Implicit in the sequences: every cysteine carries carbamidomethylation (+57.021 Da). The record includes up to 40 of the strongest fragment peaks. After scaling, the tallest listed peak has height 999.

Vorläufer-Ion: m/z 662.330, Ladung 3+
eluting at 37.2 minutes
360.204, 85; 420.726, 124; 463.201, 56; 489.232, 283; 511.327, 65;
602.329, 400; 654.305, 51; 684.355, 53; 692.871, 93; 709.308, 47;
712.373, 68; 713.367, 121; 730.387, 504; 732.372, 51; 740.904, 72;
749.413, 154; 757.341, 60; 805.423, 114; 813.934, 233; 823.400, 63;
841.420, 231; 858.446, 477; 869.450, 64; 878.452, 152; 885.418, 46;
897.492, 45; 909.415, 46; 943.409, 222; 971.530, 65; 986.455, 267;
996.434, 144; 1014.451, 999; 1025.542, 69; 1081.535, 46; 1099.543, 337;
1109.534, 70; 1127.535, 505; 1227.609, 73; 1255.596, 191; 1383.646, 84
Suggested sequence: NS[Formyl]EELREGAIQQLENAR (moderate) / [Formyl]-NSEELREGAIQQLENAR (very low)
The doubt is over which residue is modified.
Precursor neutral mass: 1983.968 Da
Assignments (best match):
1014.45	b9
1127.54	b10
730.39	y6
858.45	y7
602.33	y5
1099.54	a10
986.46	a9
813.93	y14^2
841.42	y7-NH3
943.41	b8
1255.60	b11
749.41	y13^2
878.45	y15^2
996.43	b9-H2O
713.37	y6-NH3
805.42	y14-NH3^2
692.87	y12^2
360.20	y3
1383.65	b12
740.90	y13-NH3^2
1109.53	b10-H2O
1025.54	y9-NH3
712.37	y6-H2O
971.53	y8
869.45	y15-H2O^2
463.20	b8-H2O^2
684.36	y12-NH3^2

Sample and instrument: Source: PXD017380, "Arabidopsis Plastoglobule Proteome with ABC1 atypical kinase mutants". The sample derives from Arabidopsis thaliana. Experimental condition: strain: Col-0; time: 2.5 weeks growth; medium: soil, 16 hour photoperiod. Protein cleavage by trypsin. MS/MS acquired on Q Exactive.